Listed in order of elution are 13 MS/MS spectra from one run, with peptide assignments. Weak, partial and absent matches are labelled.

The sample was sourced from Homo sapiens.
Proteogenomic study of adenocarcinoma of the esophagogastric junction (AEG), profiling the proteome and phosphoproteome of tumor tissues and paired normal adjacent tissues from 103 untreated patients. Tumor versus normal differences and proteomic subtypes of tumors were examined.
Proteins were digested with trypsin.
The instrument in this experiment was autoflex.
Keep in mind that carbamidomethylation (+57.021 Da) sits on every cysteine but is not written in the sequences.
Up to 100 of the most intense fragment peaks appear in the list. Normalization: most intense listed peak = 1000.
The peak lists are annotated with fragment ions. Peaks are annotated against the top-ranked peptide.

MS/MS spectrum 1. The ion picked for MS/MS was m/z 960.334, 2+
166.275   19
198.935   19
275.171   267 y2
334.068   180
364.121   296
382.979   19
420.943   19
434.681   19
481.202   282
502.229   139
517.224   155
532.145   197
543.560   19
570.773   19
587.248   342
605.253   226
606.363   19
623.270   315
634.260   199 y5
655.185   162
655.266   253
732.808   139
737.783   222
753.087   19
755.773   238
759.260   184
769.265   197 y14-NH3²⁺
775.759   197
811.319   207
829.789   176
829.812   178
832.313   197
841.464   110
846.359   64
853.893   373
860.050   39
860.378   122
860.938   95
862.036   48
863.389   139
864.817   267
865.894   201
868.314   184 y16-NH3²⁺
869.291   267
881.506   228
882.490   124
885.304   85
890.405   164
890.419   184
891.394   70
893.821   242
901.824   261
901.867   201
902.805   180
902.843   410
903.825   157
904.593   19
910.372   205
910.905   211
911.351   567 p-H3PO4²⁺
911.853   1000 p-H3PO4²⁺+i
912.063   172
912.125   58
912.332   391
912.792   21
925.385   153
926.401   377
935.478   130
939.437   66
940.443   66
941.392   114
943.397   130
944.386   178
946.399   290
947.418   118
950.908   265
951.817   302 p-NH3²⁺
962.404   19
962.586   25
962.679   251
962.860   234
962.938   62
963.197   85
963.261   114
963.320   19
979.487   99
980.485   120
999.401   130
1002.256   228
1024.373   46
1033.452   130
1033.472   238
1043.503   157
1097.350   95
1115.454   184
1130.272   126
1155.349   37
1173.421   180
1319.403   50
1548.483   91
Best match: S(+79.97)PTSGSSS(+79.97)PHNSDDEQK, probability 30%; else S(+79.97)PTSGSSSPHNS(+79.97)DDEQK, probability 10%; else S(+79.97)PTSGSS(+79.97)SPHNSDDEQK, probability 5%; else S(+79.97)PTS(+79.97)GSSSPHNSDDEQK, probability 5%

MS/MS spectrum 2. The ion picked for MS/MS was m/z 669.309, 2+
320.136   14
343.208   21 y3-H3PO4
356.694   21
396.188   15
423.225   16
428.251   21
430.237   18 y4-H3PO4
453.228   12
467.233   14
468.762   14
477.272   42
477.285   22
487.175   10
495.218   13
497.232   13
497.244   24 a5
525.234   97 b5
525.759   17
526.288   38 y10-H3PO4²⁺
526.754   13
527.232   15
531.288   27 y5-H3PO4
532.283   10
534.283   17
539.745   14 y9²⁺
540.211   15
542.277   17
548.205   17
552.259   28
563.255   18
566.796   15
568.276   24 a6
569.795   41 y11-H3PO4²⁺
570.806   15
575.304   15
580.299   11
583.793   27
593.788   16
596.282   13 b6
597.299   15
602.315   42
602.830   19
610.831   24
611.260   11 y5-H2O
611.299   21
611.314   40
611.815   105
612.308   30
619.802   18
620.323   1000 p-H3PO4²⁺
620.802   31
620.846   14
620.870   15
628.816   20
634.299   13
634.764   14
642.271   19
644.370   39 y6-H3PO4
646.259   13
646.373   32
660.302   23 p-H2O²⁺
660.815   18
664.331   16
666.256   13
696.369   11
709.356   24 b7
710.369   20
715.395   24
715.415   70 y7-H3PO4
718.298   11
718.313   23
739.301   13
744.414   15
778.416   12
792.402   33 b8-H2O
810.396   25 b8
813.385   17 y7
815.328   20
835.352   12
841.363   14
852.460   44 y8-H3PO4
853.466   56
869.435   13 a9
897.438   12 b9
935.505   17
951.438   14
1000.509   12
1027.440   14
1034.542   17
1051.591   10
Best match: TSAQHALTSVS(+79.97)R, probability 85%; else TSAQHALTS(+79.97)VSR, probability 10%
Monoisotopic mass: 1336.6136 Da
Order not shown by the fragments: T1-A3, Q4-H5, V10-R12

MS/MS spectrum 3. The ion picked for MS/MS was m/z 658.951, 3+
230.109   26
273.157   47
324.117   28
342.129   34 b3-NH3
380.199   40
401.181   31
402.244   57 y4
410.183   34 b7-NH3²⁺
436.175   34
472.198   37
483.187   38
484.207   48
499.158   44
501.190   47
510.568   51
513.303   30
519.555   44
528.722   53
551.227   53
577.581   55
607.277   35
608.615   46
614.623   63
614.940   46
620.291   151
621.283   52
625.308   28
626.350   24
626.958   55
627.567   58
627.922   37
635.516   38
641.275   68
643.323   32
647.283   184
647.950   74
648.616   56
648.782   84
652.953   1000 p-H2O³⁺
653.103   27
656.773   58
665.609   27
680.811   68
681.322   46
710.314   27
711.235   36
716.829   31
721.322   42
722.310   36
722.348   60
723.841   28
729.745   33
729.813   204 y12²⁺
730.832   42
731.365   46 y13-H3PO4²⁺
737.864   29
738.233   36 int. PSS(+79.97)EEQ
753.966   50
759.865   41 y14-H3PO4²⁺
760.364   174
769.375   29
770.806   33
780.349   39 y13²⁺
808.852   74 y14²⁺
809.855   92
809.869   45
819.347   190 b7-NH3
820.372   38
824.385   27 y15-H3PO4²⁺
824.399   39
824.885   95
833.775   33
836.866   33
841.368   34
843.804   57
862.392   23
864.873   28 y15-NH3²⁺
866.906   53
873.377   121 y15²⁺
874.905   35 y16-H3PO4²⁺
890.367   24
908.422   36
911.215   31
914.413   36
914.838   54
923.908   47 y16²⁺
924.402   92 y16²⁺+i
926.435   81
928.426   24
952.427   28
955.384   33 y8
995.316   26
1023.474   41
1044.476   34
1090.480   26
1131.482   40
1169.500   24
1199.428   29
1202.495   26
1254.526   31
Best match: QTEGTYRPSS(+79.97)EEQVGAR, probability 80%; else QTEGTYRPS(+79.97)SEEQVGAR, probability 10%

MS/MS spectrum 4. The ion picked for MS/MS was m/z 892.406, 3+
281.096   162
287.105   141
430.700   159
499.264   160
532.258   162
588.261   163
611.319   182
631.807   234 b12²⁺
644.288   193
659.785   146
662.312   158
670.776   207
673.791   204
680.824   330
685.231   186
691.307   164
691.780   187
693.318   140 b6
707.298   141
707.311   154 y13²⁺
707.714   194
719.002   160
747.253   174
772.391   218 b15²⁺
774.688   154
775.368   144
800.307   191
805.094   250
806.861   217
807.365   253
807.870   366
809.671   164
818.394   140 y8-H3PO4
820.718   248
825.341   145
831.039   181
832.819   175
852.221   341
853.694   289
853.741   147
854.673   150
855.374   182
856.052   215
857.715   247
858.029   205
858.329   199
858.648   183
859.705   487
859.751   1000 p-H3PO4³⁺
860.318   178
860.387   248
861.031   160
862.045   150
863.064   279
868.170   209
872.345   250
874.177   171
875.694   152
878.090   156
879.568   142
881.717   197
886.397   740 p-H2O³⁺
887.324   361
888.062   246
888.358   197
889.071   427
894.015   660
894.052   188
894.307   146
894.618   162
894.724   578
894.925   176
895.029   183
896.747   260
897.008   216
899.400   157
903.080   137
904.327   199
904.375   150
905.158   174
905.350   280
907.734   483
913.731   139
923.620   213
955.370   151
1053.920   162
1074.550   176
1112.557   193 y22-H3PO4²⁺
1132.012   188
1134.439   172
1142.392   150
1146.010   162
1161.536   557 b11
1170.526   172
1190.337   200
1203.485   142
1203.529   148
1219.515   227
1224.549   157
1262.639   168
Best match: TDHPEIGEGKPTPALSEEAS(+79.97)SSSIR, probability 40%; else TDHPEIGEGKPTPALSEEASS(+79.97)SSIR, probability 20%; else TDHPEIGEGKPTPALS(+79.97)EEASSSSIR, probability 10%; else TDHPEIGEGKPTPALSEEASSS(+79.97)SIR, probability 10%

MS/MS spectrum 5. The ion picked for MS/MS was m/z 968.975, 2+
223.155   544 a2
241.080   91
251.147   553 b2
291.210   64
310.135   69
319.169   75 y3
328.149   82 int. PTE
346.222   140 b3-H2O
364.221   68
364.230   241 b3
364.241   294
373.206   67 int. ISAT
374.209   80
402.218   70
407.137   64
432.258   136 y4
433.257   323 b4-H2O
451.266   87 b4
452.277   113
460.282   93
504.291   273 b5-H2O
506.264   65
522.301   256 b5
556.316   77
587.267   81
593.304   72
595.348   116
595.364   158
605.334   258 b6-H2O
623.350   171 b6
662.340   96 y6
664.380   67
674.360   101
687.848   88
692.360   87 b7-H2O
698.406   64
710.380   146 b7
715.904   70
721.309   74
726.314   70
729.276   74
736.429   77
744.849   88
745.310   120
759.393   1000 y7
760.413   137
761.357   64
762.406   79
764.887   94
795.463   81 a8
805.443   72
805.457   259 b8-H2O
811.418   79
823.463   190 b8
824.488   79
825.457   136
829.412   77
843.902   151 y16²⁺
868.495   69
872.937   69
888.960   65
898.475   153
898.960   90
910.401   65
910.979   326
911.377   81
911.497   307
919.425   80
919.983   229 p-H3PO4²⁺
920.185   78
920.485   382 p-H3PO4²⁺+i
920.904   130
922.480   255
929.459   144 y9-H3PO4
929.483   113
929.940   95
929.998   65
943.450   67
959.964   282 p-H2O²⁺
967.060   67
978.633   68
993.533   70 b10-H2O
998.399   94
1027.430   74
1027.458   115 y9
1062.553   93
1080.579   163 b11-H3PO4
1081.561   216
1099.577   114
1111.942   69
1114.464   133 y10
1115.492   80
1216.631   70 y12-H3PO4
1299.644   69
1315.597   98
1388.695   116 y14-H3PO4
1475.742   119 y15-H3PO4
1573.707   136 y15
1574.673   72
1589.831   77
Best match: HIISATSLSTS(+79.97)PTELGSR, probability 95%
Monoisotopic mass: 1935.9303 Da
Order not shown by the fragments: H1-I2, T10-S11, T13-E14, G16-R18

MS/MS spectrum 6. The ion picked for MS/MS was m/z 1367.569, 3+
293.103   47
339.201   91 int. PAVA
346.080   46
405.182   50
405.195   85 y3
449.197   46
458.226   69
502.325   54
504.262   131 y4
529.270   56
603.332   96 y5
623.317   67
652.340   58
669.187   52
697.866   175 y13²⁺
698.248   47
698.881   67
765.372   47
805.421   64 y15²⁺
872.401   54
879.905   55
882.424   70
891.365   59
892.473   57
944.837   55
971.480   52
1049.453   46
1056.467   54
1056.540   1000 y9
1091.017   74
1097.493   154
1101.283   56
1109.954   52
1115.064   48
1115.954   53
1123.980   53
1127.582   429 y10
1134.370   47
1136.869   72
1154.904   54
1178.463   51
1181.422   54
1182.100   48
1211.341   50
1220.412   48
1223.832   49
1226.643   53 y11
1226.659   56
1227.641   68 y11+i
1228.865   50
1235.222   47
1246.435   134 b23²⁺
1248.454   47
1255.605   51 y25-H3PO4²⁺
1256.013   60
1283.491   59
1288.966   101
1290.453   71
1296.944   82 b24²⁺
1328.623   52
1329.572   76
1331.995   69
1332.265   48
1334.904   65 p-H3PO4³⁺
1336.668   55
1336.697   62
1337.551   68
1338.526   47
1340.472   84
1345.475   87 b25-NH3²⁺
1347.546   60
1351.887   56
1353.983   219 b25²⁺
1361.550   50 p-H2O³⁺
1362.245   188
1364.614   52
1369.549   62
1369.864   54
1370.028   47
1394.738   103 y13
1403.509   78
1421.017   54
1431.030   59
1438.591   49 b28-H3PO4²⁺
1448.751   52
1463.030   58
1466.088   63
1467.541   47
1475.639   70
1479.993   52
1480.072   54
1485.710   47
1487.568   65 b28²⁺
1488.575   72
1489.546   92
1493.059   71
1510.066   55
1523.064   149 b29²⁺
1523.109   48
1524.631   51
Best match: LDDDSDDDEESKEGQES(+79.97)SSSAANTNPAVAPPCVVVEEK, probability 15%; else LDDDSDDDEESKEGQESS(+79.97)SSAANTNPAVAPPCVVVEEK, probability 15%; else LDDDS(+79.97)DDDEESKEGQESSSSAANTNPAVAPPCVVVEEK, probability 15%; else LDDDSDDDEESKEGQESSSS(+79.97)AANTNPAVAPPCVVVEEK, probability 15%

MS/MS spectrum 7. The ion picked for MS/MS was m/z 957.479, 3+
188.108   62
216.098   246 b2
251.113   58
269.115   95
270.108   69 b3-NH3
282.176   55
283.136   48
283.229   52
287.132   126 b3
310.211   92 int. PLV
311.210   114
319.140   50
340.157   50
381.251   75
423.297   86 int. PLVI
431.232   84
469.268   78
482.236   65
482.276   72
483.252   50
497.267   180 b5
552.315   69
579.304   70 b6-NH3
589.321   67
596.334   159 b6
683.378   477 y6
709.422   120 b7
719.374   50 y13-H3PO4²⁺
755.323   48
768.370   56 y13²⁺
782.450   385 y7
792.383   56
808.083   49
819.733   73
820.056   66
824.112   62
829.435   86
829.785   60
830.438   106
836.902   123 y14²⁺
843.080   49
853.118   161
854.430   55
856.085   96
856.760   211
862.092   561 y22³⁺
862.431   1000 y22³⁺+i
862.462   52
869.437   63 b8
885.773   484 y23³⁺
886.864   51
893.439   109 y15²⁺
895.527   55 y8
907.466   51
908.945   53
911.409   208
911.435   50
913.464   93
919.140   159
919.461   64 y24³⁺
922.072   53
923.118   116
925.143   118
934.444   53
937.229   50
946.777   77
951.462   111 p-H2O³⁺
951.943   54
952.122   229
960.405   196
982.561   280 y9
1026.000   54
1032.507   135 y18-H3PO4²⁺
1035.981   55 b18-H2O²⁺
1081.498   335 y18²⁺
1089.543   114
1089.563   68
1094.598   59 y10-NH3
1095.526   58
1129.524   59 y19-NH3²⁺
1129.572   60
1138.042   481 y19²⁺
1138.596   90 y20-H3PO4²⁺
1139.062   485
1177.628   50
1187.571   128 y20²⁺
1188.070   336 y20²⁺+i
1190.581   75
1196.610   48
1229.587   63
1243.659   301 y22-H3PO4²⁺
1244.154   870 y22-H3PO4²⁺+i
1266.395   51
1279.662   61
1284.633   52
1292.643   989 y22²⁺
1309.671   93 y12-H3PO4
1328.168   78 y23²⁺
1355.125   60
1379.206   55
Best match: NTAPLVICSELHKS(+79.97)EESIVPRPEGK, probability 98%
Monoisotopic mass: 2869.4045 Da
Order not shown by the fragments: P4-L5, S9-E10, K13-E16, P20-K25

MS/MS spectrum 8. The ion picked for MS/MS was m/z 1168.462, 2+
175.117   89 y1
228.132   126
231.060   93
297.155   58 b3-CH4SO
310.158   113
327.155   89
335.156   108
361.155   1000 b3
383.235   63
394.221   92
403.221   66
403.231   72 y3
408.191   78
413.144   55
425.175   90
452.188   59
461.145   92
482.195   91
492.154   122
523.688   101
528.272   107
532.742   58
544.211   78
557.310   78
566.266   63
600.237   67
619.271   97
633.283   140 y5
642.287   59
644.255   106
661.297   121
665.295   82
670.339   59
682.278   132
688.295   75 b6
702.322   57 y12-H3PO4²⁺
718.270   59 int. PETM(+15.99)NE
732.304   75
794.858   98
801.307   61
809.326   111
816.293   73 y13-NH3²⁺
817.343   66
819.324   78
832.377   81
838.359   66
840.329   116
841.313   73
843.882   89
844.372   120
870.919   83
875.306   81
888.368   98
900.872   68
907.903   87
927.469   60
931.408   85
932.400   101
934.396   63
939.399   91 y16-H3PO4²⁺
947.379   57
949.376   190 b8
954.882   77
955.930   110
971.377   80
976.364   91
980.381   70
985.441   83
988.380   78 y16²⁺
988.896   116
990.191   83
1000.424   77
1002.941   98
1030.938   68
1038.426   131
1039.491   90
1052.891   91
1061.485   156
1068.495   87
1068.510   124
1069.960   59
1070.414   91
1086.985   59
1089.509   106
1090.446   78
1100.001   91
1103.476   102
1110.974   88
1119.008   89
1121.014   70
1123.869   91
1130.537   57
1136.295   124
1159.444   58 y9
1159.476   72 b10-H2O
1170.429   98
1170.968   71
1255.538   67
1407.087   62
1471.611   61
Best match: M(+15.99)NVPETM(+15.99)NEVLDMS(+79.97)DDEVR, probability 85%
Monoisotopic mass: 2334.9055 Da
Order not shown by the fragments: M1-V3, P4-T6, M7-N8, E9-V10, L11-S14, E17-V18

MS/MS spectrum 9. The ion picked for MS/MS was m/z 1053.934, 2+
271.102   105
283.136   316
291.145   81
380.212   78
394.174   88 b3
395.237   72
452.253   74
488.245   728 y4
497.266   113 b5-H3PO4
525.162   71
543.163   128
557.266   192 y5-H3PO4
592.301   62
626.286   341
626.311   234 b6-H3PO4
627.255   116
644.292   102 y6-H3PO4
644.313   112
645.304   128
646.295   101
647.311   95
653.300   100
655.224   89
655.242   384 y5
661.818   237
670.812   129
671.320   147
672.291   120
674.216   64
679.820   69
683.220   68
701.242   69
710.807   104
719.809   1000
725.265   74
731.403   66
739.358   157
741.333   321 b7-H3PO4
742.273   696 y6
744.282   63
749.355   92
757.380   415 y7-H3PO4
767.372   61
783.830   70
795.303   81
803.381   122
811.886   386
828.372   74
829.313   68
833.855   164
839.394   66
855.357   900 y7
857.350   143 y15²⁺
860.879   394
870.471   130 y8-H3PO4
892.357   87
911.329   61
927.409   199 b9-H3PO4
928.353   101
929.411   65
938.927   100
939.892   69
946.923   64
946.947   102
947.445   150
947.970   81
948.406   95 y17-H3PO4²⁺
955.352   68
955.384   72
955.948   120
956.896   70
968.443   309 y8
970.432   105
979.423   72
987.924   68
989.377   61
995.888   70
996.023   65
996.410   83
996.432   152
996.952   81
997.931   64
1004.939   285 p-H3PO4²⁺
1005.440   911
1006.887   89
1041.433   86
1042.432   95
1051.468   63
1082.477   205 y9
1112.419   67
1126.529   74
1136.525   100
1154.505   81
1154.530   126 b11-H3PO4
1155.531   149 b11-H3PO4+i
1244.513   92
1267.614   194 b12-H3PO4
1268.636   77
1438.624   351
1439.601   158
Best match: LLS(+79.97)SNEDDANILSS(+79.97)PTDR, probability 70%; else LLSS(+79.97)NEDDANILSS(+79.97)PTDR, probability 25%

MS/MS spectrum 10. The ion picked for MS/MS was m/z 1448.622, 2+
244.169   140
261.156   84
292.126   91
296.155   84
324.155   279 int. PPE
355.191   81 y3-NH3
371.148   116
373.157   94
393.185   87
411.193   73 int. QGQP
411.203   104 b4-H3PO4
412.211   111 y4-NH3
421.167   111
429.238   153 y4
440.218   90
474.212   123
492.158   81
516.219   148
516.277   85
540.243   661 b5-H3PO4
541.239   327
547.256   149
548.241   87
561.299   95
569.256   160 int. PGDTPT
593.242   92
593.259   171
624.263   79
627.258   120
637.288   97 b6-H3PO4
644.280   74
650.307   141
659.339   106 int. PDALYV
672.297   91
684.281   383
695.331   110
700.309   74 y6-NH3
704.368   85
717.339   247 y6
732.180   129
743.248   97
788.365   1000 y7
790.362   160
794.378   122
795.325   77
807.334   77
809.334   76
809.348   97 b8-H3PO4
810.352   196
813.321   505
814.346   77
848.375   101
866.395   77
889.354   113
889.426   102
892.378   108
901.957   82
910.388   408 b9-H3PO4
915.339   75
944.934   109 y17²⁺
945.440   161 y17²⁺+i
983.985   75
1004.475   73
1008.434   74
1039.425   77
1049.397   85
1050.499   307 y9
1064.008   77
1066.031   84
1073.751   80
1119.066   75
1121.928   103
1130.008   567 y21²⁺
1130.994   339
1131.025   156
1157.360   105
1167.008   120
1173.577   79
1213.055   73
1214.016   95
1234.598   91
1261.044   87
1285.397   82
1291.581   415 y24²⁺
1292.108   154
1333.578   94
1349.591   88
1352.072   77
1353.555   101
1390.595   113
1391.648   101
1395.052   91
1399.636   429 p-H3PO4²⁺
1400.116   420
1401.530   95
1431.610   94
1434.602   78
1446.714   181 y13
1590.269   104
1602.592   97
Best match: FS(+79.97)PPEPGDTPTDEPDALYVACQGQPK, probability 90%
Monoisotopic mass: 2895.2310 Da
Order not shown by the fragments: F1-S2, P3-E5, P6-T9, P10-E13, P14-L17, Y18-V19, C21-Q22, G23-K26

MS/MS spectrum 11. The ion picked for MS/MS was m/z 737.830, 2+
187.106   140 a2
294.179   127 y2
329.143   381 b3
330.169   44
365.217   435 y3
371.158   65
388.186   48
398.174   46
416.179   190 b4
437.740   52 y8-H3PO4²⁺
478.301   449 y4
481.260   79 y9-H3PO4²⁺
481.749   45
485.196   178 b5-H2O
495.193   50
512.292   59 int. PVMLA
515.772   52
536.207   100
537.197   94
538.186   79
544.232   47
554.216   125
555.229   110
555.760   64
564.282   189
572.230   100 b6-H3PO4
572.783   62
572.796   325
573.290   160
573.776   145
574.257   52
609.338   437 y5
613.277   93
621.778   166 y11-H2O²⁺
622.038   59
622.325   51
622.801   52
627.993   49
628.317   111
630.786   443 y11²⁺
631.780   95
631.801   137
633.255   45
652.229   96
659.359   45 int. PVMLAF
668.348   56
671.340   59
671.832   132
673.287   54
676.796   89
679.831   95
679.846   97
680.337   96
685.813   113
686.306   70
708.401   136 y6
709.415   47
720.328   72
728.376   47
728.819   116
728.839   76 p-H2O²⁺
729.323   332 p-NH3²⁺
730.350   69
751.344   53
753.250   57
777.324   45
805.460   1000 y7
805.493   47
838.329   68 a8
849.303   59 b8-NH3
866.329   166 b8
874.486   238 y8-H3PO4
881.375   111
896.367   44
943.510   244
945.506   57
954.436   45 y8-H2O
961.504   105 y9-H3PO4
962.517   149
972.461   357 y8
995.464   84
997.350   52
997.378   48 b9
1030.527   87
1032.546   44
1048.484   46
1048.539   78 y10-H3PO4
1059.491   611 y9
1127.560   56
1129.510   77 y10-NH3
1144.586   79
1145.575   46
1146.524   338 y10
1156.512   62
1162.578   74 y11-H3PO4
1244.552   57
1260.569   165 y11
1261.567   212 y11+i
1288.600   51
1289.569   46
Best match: DVNSSS(+79.97)PVMLAFK, probability 98%
Monoisotopic mass: 1473.6575 Da
Order not shown by the fragments: D1-V2, F12-K13

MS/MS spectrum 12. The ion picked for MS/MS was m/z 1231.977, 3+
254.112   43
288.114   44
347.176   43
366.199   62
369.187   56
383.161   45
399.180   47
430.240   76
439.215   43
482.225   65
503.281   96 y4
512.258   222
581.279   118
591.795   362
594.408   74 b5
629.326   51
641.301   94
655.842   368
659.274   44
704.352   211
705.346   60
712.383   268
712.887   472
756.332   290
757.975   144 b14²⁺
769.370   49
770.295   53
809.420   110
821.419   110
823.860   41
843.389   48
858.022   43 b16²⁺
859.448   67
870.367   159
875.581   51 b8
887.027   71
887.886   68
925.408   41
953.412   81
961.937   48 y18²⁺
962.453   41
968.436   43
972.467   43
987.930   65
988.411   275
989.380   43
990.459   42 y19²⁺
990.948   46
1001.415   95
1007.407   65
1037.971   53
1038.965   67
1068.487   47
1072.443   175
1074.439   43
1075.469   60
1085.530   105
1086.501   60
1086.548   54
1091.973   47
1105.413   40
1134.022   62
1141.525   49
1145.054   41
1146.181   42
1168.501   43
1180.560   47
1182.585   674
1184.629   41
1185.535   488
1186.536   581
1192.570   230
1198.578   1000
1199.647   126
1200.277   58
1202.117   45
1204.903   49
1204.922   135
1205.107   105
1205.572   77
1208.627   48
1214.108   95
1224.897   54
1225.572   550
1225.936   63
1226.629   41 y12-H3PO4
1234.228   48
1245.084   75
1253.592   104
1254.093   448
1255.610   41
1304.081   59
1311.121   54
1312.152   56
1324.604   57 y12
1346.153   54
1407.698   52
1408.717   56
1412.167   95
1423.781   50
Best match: RKPVLPALTINPTIAEGPSPTSEGAS(+79.97)EANLVDLQK, probability 50%

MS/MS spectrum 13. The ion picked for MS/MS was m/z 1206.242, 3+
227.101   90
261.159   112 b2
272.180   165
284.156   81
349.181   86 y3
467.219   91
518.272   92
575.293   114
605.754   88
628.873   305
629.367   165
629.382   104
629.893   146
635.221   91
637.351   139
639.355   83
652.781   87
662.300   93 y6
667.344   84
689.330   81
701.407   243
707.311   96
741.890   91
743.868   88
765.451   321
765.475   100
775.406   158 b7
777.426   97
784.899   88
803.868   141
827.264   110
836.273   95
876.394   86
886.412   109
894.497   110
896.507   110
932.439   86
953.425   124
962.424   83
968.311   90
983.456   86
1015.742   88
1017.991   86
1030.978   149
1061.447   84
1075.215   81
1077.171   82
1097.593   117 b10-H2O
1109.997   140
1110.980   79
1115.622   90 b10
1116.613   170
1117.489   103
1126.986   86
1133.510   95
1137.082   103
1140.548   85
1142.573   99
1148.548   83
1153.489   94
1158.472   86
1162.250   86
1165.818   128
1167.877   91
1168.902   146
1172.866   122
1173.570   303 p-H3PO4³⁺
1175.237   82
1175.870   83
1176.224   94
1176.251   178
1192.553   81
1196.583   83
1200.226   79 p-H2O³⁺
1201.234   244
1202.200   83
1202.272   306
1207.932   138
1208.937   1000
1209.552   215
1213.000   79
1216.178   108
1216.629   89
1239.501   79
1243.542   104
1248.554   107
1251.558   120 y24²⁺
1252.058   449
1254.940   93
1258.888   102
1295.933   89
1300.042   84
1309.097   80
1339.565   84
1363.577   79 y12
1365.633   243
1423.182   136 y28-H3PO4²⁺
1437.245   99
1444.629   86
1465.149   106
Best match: LFLGDQTINLPTSGPGTPDSIEGVS(+79.97)QHLSPESSR, probability 30%; else LFLGDQTINLPTSGPGTPDSIEGVSQHLS(+79.97)PESSR, probability 10%; else LFLGDQTINLPTSGPGT(+79.97)PDSIEGVSQHLSPESSR, probability 5%; else LFLGDQTINLPTSGPGTPDS(+79.97)IEGVSQHLSPESSR, probability 5%